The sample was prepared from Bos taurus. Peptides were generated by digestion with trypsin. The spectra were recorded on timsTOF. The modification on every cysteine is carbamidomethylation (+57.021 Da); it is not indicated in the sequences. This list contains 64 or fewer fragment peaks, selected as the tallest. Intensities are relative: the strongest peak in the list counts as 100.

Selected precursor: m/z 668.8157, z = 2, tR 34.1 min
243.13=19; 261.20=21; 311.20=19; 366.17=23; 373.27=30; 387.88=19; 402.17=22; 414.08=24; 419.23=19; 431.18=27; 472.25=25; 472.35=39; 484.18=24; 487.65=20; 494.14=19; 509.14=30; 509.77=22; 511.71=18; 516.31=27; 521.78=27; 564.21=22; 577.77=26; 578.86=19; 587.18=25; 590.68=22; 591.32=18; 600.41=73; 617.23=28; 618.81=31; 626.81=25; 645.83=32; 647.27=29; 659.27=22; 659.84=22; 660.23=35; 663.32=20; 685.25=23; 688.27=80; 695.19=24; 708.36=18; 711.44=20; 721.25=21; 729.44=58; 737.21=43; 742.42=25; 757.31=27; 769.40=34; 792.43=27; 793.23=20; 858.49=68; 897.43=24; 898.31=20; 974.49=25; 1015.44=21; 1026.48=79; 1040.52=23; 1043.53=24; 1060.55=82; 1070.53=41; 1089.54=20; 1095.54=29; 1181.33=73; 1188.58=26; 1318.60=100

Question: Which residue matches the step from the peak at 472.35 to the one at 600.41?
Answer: They sit 128.06 apart, and that matches glutamine (Q) (residue mass 128.06).

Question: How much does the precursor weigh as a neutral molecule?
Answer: It comes to 1335.617 Da, via (m/z − 1.00728) × 2.

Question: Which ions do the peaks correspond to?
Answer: 472.35 = y4, 600.41 = y5 +Q, 729.44 = y6 +E, 858.49 = y7 +E, 1060.55 = y9 +SD, 711.44 = y6-18, 1043.53 = y9-17, 521.78 = y9-18^2

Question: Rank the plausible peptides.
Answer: EM(ox)SDEEQVLLK 0.99

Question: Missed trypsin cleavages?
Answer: Missed sites: 0.

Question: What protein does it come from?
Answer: Kinesin family member 4A (KIF4A, A0A3Q1LNN6), residues 1172 to 1182.